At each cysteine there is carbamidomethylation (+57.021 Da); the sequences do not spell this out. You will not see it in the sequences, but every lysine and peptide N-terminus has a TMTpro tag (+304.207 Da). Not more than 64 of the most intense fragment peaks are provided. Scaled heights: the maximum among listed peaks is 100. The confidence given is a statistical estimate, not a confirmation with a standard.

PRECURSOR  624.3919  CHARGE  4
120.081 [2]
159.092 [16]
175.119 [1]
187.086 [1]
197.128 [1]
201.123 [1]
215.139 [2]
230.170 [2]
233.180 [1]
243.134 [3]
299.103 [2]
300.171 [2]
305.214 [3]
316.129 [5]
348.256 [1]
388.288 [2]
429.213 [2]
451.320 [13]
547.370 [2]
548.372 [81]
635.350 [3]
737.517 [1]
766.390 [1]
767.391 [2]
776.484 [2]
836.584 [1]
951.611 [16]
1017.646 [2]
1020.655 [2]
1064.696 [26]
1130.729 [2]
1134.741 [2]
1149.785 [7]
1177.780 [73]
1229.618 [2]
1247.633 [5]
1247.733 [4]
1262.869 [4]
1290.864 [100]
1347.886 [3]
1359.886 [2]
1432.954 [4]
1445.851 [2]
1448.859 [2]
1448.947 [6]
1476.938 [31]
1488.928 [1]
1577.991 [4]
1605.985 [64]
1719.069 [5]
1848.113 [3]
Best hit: KVDLIIWEIEVPK, 99%
PTMs: only the fixed ones; Theoretical neutral mass: 2493.5392 Da; Cleavages seen: 12 of 12; Protein match: A-kinase anchor protein 1, mitochondrial (Akap1, O88884); Residues: 555-567; Taxon: Rattus norvegicus; Order taken from the database: none
Labelled peaks: 451.32 y1, 548.37 y2, 776.48 y4, 737.52 b1, 836.58 b2, 951.61 b3, 1064.70 b4, 1177.78 b5, 1290.86 b6, 1476.94 b7, 1605.99 b8, 1719.07 b9, 1848.11 b10, 1149.79 a5, 1262.87 a6, 1448.95 a7, 1577.99 a8, 197.13 int. VP, 215.14 int. EI-CO, 243.13 int. EI, 300.17 int. IW, 316.13 int. WE, 429.21 int. IWE, 159.09 imm W, 305.21 tag ion

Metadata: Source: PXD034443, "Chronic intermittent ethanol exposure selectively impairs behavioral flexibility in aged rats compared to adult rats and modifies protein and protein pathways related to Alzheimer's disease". The sample was sourced from Rattus norvegicus. Recorded for this sample: material: hippocampus; time: aged (70 weeks old at start); tmt mix: ethanol gavage and water gavage rats; fraction: 13. Proteins were cut into peptides with trypsin. For these measurements the instrument was Q Exactive HF.